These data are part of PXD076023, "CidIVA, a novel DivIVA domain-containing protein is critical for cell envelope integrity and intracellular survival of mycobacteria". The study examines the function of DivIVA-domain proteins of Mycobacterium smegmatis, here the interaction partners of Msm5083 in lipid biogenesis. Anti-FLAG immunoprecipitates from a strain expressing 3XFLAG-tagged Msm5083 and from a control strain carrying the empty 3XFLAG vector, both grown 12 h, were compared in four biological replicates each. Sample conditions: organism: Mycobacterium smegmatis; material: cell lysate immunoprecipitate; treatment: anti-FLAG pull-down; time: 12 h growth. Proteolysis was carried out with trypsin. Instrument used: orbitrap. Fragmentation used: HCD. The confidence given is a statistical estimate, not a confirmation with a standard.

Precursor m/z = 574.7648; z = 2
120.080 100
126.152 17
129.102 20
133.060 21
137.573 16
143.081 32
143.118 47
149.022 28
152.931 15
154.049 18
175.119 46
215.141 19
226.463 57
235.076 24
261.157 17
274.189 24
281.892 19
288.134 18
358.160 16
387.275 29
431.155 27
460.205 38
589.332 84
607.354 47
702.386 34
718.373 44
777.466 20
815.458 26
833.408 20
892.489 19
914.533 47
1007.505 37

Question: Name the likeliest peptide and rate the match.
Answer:
1. (pyro)-QGFDESDLVR (confident)

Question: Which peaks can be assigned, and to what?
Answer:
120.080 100 imm. F
126.152 17 unassigned
129.102 20 unassigned
133.060 21 unassigned
137.573 16 unassigned
143.081 32 unassigned
143.118 47 unassigned
149.022 28 unassigned
152.931 15 unassigned
154.049 18 unassigned
175.119 46 y1
215.141 19 unassigned
226.463 57 unassigned
235.076 24 unassigned
261.157 17 unassigned
274.189 24 y2
281.892 19 unassigned
288.134 18 a3
358.160 16 unassigned
387.275 29 y3
431.155 27 b4
460.205 38 unassigned
589.332 84 y5
607.354 47 unassigned
702.386 34 unassigned
718.373 44 y6
777.466 20 unassigned
815.458 26 unassigned
833.408 20 y7
892.489 19 unassigned
914.533 47 unassigned
1007.505 37 unassigned

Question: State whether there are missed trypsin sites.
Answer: Zero missed sites.

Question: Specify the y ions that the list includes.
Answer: y1, y2, y3, y5, y6 and y7.